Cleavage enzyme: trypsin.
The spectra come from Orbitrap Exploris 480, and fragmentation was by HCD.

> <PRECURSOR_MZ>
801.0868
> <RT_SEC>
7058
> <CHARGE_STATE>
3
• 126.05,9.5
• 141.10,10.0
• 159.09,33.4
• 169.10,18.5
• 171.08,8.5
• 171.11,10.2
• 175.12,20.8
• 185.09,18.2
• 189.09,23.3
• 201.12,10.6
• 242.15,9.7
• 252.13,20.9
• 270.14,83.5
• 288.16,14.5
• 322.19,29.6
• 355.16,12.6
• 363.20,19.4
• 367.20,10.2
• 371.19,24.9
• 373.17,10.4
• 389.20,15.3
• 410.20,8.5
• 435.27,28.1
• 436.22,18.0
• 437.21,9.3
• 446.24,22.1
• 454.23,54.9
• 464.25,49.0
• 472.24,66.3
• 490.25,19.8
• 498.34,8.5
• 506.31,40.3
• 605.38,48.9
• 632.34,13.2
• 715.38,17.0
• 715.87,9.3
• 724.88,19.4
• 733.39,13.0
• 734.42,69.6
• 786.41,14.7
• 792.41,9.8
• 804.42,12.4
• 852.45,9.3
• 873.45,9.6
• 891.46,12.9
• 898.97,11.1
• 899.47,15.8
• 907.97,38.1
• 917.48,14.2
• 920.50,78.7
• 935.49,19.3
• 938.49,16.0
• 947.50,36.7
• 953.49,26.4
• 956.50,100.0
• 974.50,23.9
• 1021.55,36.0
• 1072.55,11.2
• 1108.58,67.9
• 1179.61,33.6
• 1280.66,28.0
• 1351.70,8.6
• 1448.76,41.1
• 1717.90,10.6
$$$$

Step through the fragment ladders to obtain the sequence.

Given a precursor m/z of 801.0868 and a charge of 3+, the neutral mass equals 2400.239 Da.

y ladder as read from the C-terminus, with water plus a proton (19.018) as the base:
y1 175.12: +156.10 = R
y2 322.19: +147.07 = F
y3 435.27: +113.08 = L/I
y4 506.31: +71.04 = A
y5 605.38: +99.07 = V
y6 734.42: +129.04 = E
y7 920.50: +186.08 = W
y8 1021.55: +101.05 = T
y9 1108.58: +87.03 = S
y10 1179.61: +71.03 = A
y11 1280.66: +101.05 = T
y12 1351.70: +71.04 = A
y13 1448.76: +97.06 = P
y? 1717.90: +269.14 = a gap (residues unknown)
Going from the last y ion to the whole peptide (MH+): 683.35 = a gap (residues unknown)

The b-ion series, read from the N-terminus, with a start of 1.007 (one proton):
b2 189.09: +188.08 = a gap (could be S + T, in either order)
b4 389.20: +200.11 = a gap (could be L/I + S, or T + V, in either order)
b5 490.25: +101.05 = T
b? 852.45: +362.20 = a gap (residues unknown)
b? 953.49: +101.04 = T

Between the cleavages of b 490.25 and y 1717.90, by the precursor mass: 194.10 = possibly P + P
Between the cleavages of b 852.45 and y 1717.90, by the precursor mass: 168.10 = a gap (could be A + P, in either order)

Result: [188.08][200.11]T[194.10][168.10]TPATASTWEVALFR, incomplete where a mass is shown. Each L may be isoleucine.

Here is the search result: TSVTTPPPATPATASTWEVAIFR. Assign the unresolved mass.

TS weighs 188.080, for the gap of 188.08.
VT weighs 200.116, for the gap of 200.11.
PP weighs 194.106, for the gap of 194.10.
PA weighs 168.090, for the gap of 168.10.
Whole peptide: calculated 2400.233 Da, measured 2400.239.

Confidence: high, 99%
Explained peaks:
| m/z | ion |
|---|---|
| 141.10 | PA-CO internal |
| 159.09 | Imm-W |
| 169.10 | PA internal |
| 171.08 | b2-H2O |
| 171.11 | VA internal |
| 175.12 | y1 |
| 189.09 | b2 |
| 201.12 | VT internal |
| 270.14 | b3-H2O |
| 322.19 | y2 |
| 363.20 | PPPA internal |
| 367.20 | PPAT internal |
| 371.19 | b4-H2O |
| 389.20 | b4 |
| 435.27 | y3 |
| 464.25 | PPPAT internal |
| 472.24 | b5-H2O |
| 490.25 | b5 |
| 506.31 | y4 |
| 605.38 | y5 |
| 715.87 | y13-H2O++ |
| 724.88 | y13++ |
| 734.42 | y6 |
| 852.45 | b9 |
| 898.97 | y17-H2O++ |
| 899.47 | y17-H2O++ isotope |
| 907.97 | y17++ |
| 920.50 | y7 |
| 935.49 | b10-H2O |
| 947.50 | y18-H2O++ |
| 953.49 | b10 |
| 956.50 | y18++ |
| 1021.55 | y8 |
| 1108.58 | y9 |
| 1179.61 | y10 |
| 1280.66 | y11 |
| 1351.70 | y12 |
| 1448.76 | y13 |
| 1717.90 | y16 |